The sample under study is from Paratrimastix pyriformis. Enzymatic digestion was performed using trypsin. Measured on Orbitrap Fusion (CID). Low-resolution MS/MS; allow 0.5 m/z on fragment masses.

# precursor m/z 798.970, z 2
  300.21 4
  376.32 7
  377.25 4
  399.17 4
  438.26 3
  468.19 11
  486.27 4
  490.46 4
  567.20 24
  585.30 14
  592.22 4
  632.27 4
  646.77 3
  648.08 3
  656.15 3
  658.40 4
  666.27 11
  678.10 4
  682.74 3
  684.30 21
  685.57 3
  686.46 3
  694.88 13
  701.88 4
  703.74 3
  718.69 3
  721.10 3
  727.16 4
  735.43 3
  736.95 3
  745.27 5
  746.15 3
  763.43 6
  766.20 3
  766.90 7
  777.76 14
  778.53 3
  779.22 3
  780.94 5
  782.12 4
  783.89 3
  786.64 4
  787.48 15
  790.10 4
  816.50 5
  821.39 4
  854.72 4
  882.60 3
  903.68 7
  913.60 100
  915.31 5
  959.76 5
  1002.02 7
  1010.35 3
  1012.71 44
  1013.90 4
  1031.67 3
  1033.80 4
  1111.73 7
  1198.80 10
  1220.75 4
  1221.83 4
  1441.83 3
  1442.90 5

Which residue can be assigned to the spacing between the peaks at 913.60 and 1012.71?
A gap of 99.11 fits valine (V), residue mass 99.07.

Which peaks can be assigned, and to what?
658.40 y6, 816.50 y8, 913.60 y9, 1012.71 y10, 1111.73 y11, 1198.80 y12, 300.21 b3, 399.17 b4, 486.27 b5, 585.30 b6, 684.30 b7, 468.19 b5-H2O, 567.20 b6-H2O, 763.43 b8-H2O, 790.10 p-H2O(2+), 1013.90 y10 M+1

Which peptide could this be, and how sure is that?
* VAEVSVVPSAASLVIR (0.99)

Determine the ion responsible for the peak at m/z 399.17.
The identity of the m/z 399.17 peak is b4: the first 4 residues (VAEV), charge 1+.

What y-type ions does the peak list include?
y6, y8, y9, y10, y11 and y12.